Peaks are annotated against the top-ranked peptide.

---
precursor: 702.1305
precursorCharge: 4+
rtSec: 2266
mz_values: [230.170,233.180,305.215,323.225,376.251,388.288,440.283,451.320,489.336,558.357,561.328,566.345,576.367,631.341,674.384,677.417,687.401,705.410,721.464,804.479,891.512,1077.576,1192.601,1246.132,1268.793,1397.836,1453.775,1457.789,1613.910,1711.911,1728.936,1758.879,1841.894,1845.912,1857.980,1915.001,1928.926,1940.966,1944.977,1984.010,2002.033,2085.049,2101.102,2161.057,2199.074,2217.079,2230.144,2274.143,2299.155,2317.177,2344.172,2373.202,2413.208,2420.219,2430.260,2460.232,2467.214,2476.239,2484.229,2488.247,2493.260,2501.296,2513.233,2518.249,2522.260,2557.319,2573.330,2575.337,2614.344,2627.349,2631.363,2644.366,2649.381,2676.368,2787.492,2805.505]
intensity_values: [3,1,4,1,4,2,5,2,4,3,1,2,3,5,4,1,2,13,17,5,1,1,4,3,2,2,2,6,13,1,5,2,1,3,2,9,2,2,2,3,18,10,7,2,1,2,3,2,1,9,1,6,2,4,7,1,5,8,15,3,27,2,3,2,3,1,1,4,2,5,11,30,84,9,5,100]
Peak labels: 451.320: y1 +K(+304.21); 721.464: y3 +NR; 1268.793: y5 +K(+304.21)D; 1397.836: y6 +E; 1613.910: y8 +SE; 1728.936: y9 +D; 1857.980: y10 +E; 1915.001: y11 +G; 2002.033: y12 +S; 2101.102: y13 +V; 2230.144: y14 +E; 2317.177: y15 +S; 2430.260: y16 +L; 376.251: b1 +(+304.21)-A; 489.336: b2 +L; 576.367: b3 +S; 705.410: b4 +E; 804.479: b5 +V; 891.512: b6 +S; 1077.576: b8 +GE; 1192.601: b9 +D; 2085.049: b14; 2199.074: b15 +N; 1711.911: y9-NH3; 1984.010: y12-H2O; 2299.155: y15-H2O; 558.357: b3-H2O; 687.401: b4-H2O; 677.417: a4; 2805.505: p; 305.215: cleaved tag
Match: (+304.21)-ALSEVSGEDSEEK(+304.21)DNRK(+304.21)
Match confidence: 99%
Could also be: none in contention
Modifications: a TMTpro tag on the N-terminus, a TMTpro tag on K13 and a TMTpro tag on K17 | Elemental formula: C99[13C]21H200N26[15N]6O43 | Theoretical neutral mass: 2804.4974 Da | Precursor mass error: -1.6 ppm | Bond coverage: 14 of 16 | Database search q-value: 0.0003 | From protein: Volume-regulated anion channel subunit LRRC8C (Lrrc8c, Q498T9) | Residues: 174-190 | Taxon: Rattus norvegicus

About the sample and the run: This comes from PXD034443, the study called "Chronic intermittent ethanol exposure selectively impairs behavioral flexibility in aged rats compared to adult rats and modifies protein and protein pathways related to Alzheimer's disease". In terms of species, the sample is from Rattus norvegicus. Sample conditions: material: hippocampus; time: young adult (8 weeks old at start); tmt mix: ethanol gavage and water gavage rats; fraction: 19. Peptides were produced with trypsin as the protease. The peptides were measured on Q Exactive HF.